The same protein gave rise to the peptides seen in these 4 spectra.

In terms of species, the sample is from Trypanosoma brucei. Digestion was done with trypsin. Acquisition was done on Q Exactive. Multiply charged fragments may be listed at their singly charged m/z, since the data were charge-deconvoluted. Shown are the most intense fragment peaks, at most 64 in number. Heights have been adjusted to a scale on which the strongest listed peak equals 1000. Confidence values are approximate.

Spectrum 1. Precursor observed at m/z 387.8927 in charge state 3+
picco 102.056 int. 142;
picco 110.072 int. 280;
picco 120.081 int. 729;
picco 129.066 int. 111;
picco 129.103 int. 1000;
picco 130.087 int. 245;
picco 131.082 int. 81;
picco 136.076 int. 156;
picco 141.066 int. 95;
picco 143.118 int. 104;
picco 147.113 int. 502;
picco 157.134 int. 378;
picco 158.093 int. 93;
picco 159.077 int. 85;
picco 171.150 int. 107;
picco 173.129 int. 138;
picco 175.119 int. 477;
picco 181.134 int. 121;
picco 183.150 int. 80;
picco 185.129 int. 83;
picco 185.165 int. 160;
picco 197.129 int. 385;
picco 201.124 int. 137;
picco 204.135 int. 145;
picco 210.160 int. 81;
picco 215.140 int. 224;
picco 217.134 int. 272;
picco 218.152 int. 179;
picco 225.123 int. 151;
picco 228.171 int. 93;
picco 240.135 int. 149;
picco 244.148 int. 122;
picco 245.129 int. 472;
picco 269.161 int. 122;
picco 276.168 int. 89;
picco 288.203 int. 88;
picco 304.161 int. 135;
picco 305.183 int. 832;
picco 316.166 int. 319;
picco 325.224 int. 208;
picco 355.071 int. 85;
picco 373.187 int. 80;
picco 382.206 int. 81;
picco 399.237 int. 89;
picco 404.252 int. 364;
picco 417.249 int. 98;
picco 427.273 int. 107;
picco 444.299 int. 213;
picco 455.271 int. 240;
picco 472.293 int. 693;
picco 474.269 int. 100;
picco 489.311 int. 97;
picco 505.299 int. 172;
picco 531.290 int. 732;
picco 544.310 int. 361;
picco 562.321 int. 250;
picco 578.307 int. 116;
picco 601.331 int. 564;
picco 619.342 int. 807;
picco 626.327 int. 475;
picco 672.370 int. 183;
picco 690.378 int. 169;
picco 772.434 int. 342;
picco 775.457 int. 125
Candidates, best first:
1. KVPFAGGTVSAK - secure
Labelled peaks:
picco 102.056 int. 142 [unassigned];
picco 110.072 int. 280 [unassigned];
picco 120.081 int. 729 [imm. F];
picco 129.066 int. 111 [int(AG)];
picco 129.103 int. 1000 [y1-H2O];
picco 130.087 int. 245 [y1-NH3];
picco 131.082 int. 81 [int(GT-CO)];
picco 136.076 int. 156 [unassigned];
picco 141.066 int. 95 [int(GT-H2O)];
picco 143.118 int. 104 [unassigned];
picco 147.113 int. 502 [y1];
picco 157.134 int. 378 [unassigned];
picco 158.093 int. 93 [unassigned];
picco 159.077 int. 85 [int(GT)];
picco 171.150 int. 107 [unassigned];
picco 173.129 int. 138 [unassigned];
picco 175.119 int. 477 [unassigned];
picco 181.134 int. 121 [unassigned];
picco 183.150 int. 80 [unassigned];
picco 185.129 int. 83 [unassigned];
picco 185.165 int. 160 [unassigned];
picco 197.129 int. 385 [int(VP)];
picco 201.124 int. 137 [y2-NH3];
picco 204.135 int. 145 [unassigned];
picco 210.160 int. 81 [b2-H2O];
picco 215.140 int. 224 [unassigned];
picco 217.134 int. 272 [int(PF-CO)];
picco 218.152 int. 179 [y2];
picco 225.123 int. 151 [unassigned];
picco 228.171 int. 93 [b2];
picco 240.135 int. 149 [unassigned];
picco 244.148 int. 122 [y5-H2O 2+];
picco 245.129 int. 472 [int(PF)];
picco 269.161 int. 122 [unassigned];
picco 276.168 int. 89 [unassigned];
picco 288.203 int. 88 [unassigned];
picco 304.161 int. 135 [unassigned];
picco 305.183 int. 832 [y3];
picco 316.166 int. 319 [int(PFA)];
picco 325.224 int. 208 [b3];
picco 355.071 int. 85 [unassigned];
picco 373.187 int. 80 [int(PFAG)];
picco 382.206 int. 81 [unassigned];
picco 399.237 int. 89 [unassigned];
picco 404.252 int. 364 [y4];
picco 417.249 int. 98 [unassigned];
picco 427.273 int. 107 [unassigned];
picco 444.299 int. 213 [a4];
picco 455.271 int. 240 [b4-NH3];
picco 472.293 int. 693 [b4];
picco 474.269 int. 100 [unassigned];
picco 489.311 int. 97 [unassigned];
picco 505.299 int. 172 [y5];
picco 531.290 int. 732 [unassigned];
picco 544.310 int. 361 [y6-H2O];
picco 562.321 int. 250 [y6];
picco 578.307 int. 116 [unassigned];
picco 601.331 int. 564 [y7-H2O];
picco 619.342 int. 807 [y7];
picco 626.327 int. 475 [unassigned];
picco 672.370 int. 183 [y8-H2O];
picco 690.378 int. 169 [y8];
picco 772.434 int. 342 [unassigned];
picco 775.457 int. 125 [unassigned]

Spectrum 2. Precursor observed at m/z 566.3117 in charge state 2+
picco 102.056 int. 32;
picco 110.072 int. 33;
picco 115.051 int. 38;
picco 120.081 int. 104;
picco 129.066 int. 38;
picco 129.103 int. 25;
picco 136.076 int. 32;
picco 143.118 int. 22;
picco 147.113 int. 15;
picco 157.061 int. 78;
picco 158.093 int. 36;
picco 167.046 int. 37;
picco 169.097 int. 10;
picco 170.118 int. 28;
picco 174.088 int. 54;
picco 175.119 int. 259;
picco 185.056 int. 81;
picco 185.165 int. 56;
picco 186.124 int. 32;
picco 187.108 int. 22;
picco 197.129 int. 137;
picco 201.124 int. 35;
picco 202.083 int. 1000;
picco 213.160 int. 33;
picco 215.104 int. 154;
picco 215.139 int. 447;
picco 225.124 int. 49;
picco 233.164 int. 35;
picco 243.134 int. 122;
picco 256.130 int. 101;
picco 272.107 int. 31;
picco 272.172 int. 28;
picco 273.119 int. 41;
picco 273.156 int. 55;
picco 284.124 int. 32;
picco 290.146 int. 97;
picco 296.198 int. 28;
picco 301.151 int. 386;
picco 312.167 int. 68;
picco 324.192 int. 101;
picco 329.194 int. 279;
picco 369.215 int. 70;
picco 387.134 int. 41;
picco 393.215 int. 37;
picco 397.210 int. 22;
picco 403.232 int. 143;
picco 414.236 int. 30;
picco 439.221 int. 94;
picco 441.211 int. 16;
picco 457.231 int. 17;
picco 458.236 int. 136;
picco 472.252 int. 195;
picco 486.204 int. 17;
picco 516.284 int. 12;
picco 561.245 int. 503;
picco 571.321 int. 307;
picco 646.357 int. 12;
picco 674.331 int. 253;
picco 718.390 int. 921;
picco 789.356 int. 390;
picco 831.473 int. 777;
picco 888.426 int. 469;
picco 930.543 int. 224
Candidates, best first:
1. SNVLFIEGPR - secure
Labelled peaks:
picco 102.056 int. 32 [imm. E];
picco 110.072 int. 33 [unassigned];
picco 115.051 int. 38 [unassigned];
picco 120.081 int. 104 [imm. F];
picco 129.066 int. 38 [unassigned];
picco 129.103 int. 25 [unassigned];
picco 136.076 int. 32 [unassigned];
picco 143.118 int. 22 [unassigned];
picco 147.113 int. 15 [unassigned];
picco 157.061 int. 78 [unassigned];
picco 158.093 int. 36 [y1-NH3];
picco 167.046 int. 37 [unassigned];
picco 169.097 int. 10 [unassigned];
picco 170.118 int. 28 [unassigned];
picco 174.088 int. 54 [a2];
picco 175.119 int. 259 [y1];
picco 185.056 int. 81 [b2-NH3];
picco 185.165 int. 56 [int(VL-CO)];
picco 186.124 int. 32 [unassigned];
picco 187.108 int. 22 [unassigned];
picco 197.129 int. 137 [unassigned];
picco 201.124 int. 35 [unassigned];
picco 202.083 int. 1000 [b2];
picco 213.160 int. 33 [int(VL)];
picco 215.104 int. 154 [unassigned];
picco 215.139 int. 447 [int(IE-CO)];
picco 225.124 int. 49 [int(IE-H2O)];
picco 233.164 int. 35 [unassigned];
picco 243.134 int. 122 [int(IE)];
picco 256.130 int. 101 [unassigned];
picco 272.107 int. 31 [unassigned];
picco 272.172 int. 28 [y2];
picco 273.119 int. 41 [unassigned];
picco 273.156 int. 55 [a3];
picco 284.124 int. 32 [b3-NH3];
picco 290.146 int. 97 [unassigned];
picco 296.198 int. 28 [unassigned];
picco 301.151 int. 386 [b3];
picco 312.167 int. 68 [y3-NH3];
picco 324.192 int. 101 [unassigned];
picco 329.194 int. 279 [y3];
picco 369.215 int. 70 [unassigned];
picco 387.134 int. 41 [unassigned];
picco 393.215 int. 37 [unassigned];
picco 397.210 int. 22 [b4-NH3];
picco 403.232 int. 143 [unassigned];
picco 414.236 int. 30 [b4];
picco 439.221 int. 94 [unassigned];
picco 441.211 int. 16 [y4-NH3];
picco 457.231 int. 17 [unassigned];
picco 458.236 int. 136 [y4];
picco 472.252 int. 195 [unassigned];
picco 486.204 int. 17 [unassigned];
picco 516.284 int. 12 [unassigned];
picco 561.245 int. 503 [unassigned];
picco 571.321 int. 307 [y5];
picco 646.357 int. 12 [unassigned];
picco 674.331 int. 253 [unassigned];
picco 718.390 int. 921 [y6];
picco 789.356 int. 390 [unassigned];
picco 831.473 int. 777 [y7];
picco 888.426 int. 469 [unassigned];
picco 930.543 int. 224 [y8]

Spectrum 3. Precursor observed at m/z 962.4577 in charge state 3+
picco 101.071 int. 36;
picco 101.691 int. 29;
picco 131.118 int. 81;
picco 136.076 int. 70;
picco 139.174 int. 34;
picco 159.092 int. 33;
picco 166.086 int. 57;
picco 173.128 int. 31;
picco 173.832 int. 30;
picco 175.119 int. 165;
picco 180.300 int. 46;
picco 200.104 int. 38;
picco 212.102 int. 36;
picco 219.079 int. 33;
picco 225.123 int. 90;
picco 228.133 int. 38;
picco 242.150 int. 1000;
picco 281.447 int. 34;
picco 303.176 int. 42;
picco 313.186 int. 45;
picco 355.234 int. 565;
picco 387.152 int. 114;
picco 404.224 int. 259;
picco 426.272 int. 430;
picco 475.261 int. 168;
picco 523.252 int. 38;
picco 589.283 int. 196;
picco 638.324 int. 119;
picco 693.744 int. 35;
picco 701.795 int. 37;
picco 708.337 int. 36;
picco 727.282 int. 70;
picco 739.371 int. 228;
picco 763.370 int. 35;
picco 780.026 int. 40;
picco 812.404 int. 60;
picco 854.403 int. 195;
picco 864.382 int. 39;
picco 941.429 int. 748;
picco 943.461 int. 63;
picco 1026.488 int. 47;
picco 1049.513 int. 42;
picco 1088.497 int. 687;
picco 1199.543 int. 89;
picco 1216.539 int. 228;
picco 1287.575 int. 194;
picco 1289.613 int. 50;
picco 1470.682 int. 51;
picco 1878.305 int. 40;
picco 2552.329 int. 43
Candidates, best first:
1. IQIAPSSDPNETVVM[Oxidation]AQFSDTYATQR - secure
Labelled peaks:
picco 101.071 int. 36 [imm. Q];
picco 101.691 int. 29 [unassigned];
picco 131.118 int. 81 [unassigned];
picco 136.076 int. 70 [imm. Y];
picco 139.174 int. 34 [unassigned];
picco 159.092 int. 33 [unassigned];
picco 166.086 int. 57 [unassigned];
picco 173.128 int. 31 [unassigned];
picco 173.832 int. 30 [unassigned];
picco 175.119 int. 165 [y1];
picco 180.300 int. 46 [unassigned];
picco 200.104 int. 38 [int(AQ)];
picco 212.102 int. 36 [int(PN)];
picco 219.079 int. 33 [int(M[Oxidation]A)];
picco 225.123 int. 90 [b2-NH3];
picco 228.133 int. 38 [unassigned];
picco 242.150 int. 1000 [b2];
picco 281.447 int. 34 [unassigned];
picco 303.176 int. 42 [y2];
picco 313.186 int. 45 [int(QIA)];
picco 355.234 int. 565 [b3];
picco 387.152 int. 114 [int(PSSD)];
picco 404.224 int. 259 [y3];
picco 426.272 int. 430 [b4];
picco 475.261 int. 168 [y4];
picco 523.252 int. 38 [unassigned];
picco 589.283 int. 196 [unassigned];
picco 638.324 int. 119 [y5];
picco 693.744 int. 35 [unassigned];
picco 701.795 int. 37 [unassigned];
picco 708.337 int. 36 [unassigned];
picco 727.282 int. 70 [unassigned];
picco 739.371 int. 228 [y6];
picco 763.370 int. 35 [unassigned];
picco 780.026 int. 40 [unassigned];
picco 812.404 int. 60 [b8];
picco 854.403 int. 195 [y7];
picco 864.382 int. 39 [unassigned];
picco 941.429 int. 748 [y8];
picco 943.461 int. 63 [unassigned];
picco 1026.488 int. 47 [unassigned];
picco 1049.513 int. 42 [unassigned];
picco 1088.497 int. 687 [y9];
picco 1199.543 int. 89 [y10-NH3];
picco 1216.539 int. 228 [unassigned];
picco 1287.575 int. 194 [y11];
picco 1289.613 int. 50 [unassigned];
picco 1470.682 int. 51 [unassigned];
picco 1878.305 int. 40 [unassigned];
picco 2552.329 int. 43 [unassigned]

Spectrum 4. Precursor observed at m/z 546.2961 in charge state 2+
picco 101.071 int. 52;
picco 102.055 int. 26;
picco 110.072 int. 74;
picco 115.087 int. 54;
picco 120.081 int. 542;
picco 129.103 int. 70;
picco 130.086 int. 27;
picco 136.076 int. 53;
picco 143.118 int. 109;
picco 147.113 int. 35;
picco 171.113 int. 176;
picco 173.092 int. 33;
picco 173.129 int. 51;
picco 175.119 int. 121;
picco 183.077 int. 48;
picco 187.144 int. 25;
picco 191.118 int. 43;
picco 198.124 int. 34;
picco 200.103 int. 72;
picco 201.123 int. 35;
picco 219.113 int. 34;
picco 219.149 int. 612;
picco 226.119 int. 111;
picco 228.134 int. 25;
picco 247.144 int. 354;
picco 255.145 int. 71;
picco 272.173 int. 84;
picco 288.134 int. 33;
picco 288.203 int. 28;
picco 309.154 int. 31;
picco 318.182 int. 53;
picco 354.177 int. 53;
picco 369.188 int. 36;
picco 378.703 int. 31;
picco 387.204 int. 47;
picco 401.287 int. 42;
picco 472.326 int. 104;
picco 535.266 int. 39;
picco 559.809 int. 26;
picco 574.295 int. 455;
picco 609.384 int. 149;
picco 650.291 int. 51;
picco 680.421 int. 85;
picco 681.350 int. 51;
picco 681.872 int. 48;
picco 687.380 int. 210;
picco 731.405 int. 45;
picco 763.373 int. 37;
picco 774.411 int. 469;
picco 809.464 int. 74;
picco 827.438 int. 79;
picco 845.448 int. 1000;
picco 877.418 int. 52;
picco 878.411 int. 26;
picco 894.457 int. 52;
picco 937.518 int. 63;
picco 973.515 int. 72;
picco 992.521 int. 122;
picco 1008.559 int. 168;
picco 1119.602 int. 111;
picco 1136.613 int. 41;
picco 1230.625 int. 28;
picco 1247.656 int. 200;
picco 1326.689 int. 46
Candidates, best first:
1. VFASISTNPR - secure
Labelled peaks:
picco 101.071 int. 52 [unassigned];
picco 102.055 int. 26 [unassigned];
picco 110.072 int. 74 [unassigned];
picco 115.087 int. 54 [unassigned];
picco 120.081 int. 542 [imm. F];
picco 129.103 int. 70 [unassigned];
picco 130.086 int. 27 [unassigned];
picco 136.076 int. 53 [unassigned];
picco 143.118 int. 109 [unassigned];
picco 147.113 int. 35 [unassigned];
picco 171.113 int. 176 [unassigned];
picco 173.092 int. 33 [unassigned];
picco 173.129 int. 51 [int(SI-CO)];
picco 175.119 int. 121 [y1];
picco 183.077 int. 48 [unassigned];
picco 187.144 int. 25 [unassigned];
picco 191.118 int. 43 [int(FA-CO)];
picco 198.124 int. 34 [unassigned];
picco 200.103 int. 72 [unassigned];
picco 201.123 int. 35 [int(SI)];
picco 219.113 int. 34 [int(FA)];
picco 219.149 int. 612 [a2];
picco 226.119 int. 111 [unassigned];
picco 228.134 int. 25 [unassigned];
picco 247.144 int. 354 [b2];
picco 255.145 int. 71 [y2-NH3];
picco 272.173 int. 84 [y2];
picco 288.134 int. 33 [unassigned];
picco 288.203 int. 28 [unassigned];
picco 309.154 int. 31 [unassigned];
picco 318.182 int. 53 [b3];
picco 354.177 int. 53 [unassigned];
picco 369.188 int. 36 [y3-NH3];
picco 378.703 int. 31 [y7-H2O 2+];
picco 387.204 int. 47 [b4-H2O];
picco 401.287 int. 42 [unassigned];
picco 472.326 int. 104 [unassigned];
picco 535.266 int. 39 [unassigned];
picco 559.809 int. 26 [unassigned];
picco 574.295 int. 455 [y5];
picco 609.384 int. 149 [unassigned];
picco 650.291 int. 51 [unassigned];
picco 680.421 int. 85 [unassigned];
picco 681.350 int. 51 [unassigned];
picco 681.872 int. 48 [unassigned];
picco 687.380 int. 210 [y6];
picco 731.405 int. 45 [unassigned];
picco 763.373 int. 37 [unassigned];
picco 774.411 int. 469 [y7];
picco 809.464 int. 74 [unassigned];
picco 827.438 int. 79 [y8-H2O];
picco 845.448 int. 1000 [y8];
picco 877.418 int. 52 [unassigned];
picco 878.411 int. 26 [unassigned];
picco 894.457 int. 52 [unassigned];
picco 937.518 int. 63 [unassigned];
picco 973.515 int. 72 [unassigned];
picco 992.521 int. 122 [y9];
picco 1008.559 int. 168 [unassigned];
picco 1119.602 int. 111 [unassigned];
picco 1136.613 int. 41 [unassigned];
picco 1230.625 int. 28 [unassigned];
picco 1247.656 int. 200 [unassigned];
picco 1326.689 int. 46 [unassigned]

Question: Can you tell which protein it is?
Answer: RNA-binding protein (Tb11.01.5680, Q382C8).

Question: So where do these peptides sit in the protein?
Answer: VFASISTNPR (62-71), IQIAPSSDPNETVVMAQFSDTYATQR (73-98), KVPFAGGTVSAK (318-329), SNVLFIEGPR (438-447).

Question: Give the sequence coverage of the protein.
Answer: 12% (58 of 480 residues).